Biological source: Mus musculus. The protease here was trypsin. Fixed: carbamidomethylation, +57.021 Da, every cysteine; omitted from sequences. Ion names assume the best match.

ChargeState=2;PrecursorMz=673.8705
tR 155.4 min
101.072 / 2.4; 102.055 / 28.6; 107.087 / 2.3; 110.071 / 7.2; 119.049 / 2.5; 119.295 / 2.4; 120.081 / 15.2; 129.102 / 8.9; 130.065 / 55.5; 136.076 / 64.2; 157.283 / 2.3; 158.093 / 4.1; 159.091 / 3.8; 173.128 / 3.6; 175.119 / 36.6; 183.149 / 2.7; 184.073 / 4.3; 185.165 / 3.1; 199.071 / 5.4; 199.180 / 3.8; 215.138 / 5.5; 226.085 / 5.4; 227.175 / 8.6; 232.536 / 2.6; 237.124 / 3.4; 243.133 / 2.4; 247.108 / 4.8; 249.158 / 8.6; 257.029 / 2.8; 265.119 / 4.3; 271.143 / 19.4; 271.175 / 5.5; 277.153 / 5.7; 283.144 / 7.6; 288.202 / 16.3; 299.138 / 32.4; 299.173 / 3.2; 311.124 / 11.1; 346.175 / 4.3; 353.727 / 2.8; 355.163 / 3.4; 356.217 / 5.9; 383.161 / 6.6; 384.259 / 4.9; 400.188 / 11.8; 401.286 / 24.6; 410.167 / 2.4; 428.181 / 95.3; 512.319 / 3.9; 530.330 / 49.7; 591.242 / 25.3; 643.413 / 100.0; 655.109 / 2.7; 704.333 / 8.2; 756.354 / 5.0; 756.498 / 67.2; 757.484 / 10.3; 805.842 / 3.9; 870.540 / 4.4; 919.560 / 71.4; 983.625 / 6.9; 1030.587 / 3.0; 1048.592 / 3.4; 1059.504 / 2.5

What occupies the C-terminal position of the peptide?
Arginine (R).

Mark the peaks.
175.119 = y1 | 288.202 = y2 | 401.286 = y3 | 530.330 = y4 | 643.413 = y5 | 247.108 = b2 | 704.333 = b6 | 158.093 = y1-NH3 | 271.175 = y2-NH3 | 384.259 = y3-NH3 | 512.319 = y4-H2O | 356.217 = int LEL | 102.055 = imm. E

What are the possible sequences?
* M[Oxidation]VNLTELELIR	99%